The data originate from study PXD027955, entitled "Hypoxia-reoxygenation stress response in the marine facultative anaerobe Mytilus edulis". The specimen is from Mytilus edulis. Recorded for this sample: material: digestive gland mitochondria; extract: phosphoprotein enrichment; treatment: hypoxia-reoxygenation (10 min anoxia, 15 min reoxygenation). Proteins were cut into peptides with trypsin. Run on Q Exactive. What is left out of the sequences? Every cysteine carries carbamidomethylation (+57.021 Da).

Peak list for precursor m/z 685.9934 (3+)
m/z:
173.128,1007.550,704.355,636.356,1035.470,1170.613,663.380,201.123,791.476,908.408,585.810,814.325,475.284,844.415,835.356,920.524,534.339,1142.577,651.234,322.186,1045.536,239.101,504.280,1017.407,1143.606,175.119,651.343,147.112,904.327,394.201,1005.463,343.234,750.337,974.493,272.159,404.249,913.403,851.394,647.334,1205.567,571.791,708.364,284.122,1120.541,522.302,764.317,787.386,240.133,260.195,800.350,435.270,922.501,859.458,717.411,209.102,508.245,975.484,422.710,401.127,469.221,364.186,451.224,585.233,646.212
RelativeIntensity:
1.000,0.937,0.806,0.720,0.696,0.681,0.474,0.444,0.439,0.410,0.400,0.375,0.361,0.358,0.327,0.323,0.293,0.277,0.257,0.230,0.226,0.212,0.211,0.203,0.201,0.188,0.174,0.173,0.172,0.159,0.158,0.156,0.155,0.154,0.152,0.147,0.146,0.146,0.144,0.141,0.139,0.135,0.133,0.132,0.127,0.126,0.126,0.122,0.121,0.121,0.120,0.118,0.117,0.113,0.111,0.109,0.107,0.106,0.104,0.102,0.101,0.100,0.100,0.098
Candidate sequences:
* SIAIHEGPDDLGM[+15.9949]GGDAGSLK	0.99
Theoretical neutral mass: 2054.9579 Da
Mass error: +0.2 ppm
Explained intensity: 38%
Order not shown by the fragments: S1-I2, I4-H5, P8-D10, G15-D16, G18-S19
Labelled peaks:
147.112 y1
173.128 a2
201.123 b2
260.195 y2
272.159 b3
284.122 EGP internal
322.186 AIH internal
404.249 y4
435.270 IAIH internal
475.284 y5
522.302 b5
647.334 y7
651.343 b6
704.355 y8
708.364 b7
787.386 y9-CH4SO
844.415 y10-CH4SO
851.394 y9
908.408 y10
1035.470 b10
1205.567 b12